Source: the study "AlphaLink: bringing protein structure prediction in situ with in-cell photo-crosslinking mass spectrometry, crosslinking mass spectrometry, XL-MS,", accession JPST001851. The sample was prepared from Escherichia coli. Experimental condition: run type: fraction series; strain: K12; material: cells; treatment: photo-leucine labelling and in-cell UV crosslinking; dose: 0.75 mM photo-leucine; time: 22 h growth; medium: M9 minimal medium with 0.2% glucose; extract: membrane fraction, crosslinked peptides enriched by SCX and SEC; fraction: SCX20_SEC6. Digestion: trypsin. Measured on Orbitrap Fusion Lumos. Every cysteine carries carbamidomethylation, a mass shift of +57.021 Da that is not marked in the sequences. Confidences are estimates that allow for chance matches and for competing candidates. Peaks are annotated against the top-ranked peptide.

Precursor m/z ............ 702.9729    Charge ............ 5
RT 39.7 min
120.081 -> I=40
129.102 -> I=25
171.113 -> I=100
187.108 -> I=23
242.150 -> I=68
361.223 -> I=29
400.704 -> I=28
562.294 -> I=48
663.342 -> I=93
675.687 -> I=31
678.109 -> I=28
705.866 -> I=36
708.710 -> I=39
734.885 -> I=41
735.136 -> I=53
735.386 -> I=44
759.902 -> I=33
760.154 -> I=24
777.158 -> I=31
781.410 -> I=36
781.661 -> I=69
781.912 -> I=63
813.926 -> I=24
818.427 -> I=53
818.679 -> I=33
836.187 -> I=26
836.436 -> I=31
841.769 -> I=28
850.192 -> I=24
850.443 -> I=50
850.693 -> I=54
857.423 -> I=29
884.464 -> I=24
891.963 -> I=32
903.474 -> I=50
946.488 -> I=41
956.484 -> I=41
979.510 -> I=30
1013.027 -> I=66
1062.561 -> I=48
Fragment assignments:
120.081: immonium F
171.113: b2
187.108: internal SV
242.150: b3
400.704: y7++
562.294: y5
663.342: y6
675.687: y19+++
708.710: y20+++
735.386: b15-NH3++
841.769: y24+++
857.423: y8
884.464: y25+++
891.963: y17++
903.474: y26+++
946.488: y27+++
956.484: y18++
979.510: y28+++
1013.027: y19++
1062.561: y20++
Suggested sequence: LGAFSVVEGKADNVVLENGGRLDVLTGHTATNTR (0.90)
Modified residues: none
Formula: C150H248N46O51
Precursor mass error: +1.6 ppm
Share of listed intensity explained: 54%
Backbone bonds with an ion: 15 of 33
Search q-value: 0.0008
Taxon: Escherichia coli